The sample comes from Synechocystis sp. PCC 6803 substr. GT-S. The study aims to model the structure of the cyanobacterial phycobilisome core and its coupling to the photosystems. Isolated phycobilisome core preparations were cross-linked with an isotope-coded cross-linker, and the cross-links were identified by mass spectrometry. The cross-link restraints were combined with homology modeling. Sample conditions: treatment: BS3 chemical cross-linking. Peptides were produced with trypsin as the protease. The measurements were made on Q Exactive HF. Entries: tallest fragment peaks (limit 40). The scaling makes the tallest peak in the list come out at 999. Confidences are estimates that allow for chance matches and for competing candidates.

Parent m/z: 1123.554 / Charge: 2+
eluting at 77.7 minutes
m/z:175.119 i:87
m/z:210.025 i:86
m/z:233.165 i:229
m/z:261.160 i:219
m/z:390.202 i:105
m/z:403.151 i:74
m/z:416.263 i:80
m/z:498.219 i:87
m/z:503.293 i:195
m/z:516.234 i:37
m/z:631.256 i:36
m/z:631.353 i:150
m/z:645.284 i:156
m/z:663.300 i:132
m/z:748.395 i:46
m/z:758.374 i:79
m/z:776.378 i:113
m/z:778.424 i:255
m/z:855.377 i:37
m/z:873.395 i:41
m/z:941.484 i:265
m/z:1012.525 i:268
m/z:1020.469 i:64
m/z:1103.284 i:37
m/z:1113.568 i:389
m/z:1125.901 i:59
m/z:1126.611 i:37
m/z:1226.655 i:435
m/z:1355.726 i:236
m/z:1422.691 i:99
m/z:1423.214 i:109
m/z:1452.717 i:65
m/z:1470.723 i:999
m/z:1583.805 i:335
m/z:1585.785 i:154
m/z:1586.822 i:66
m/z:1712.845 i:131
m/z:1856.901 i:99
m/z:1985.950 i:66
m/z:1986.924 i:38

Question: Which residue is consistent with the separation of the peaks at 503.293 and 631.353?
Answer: Here the gap is 128.060, a match for glutamine (Q) with its residue mass of 128.059.

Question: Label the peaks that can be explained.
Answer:
175.119  y1 +R
416.263  y4 +GAL
503.293  y5 +S
631.353  y6 +Q
778.424  y7 +F
941.484  y8 +Y
1012.525  y9 +A
1113.568  y10 +T
1226.655  y11 +L
1470.723  y13 +N(+0.98)E
1583.805  y14 +L
1712.845  y15 +E
1856.901  y17 +GS
1985.950  y18 +E
261.160  b2 +FL
390.202  b3 +E
663.300  b6 +GSE
776.378  b7 +L
1452.717  y13-18
645.284  b6-18
758.374  b7-18
873.395  b8-18
233.165  a2

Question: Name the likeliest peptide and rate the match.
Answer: FLEGSELN(+0.98)ELTAYFQSGALR (90%)

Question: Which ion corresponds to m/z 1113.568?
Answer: The peak at m/z 1113.568 comes from y10, that is, the last 10 residues (TAYFQSGALR), charge 1+.

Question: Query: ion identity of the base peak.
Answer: m/z 1470.723 represents y13, namely the last 13 residues (NELTAYFQSGALR), charge 1+.

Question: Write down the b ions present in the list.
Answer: b2, b3, b6 and b7.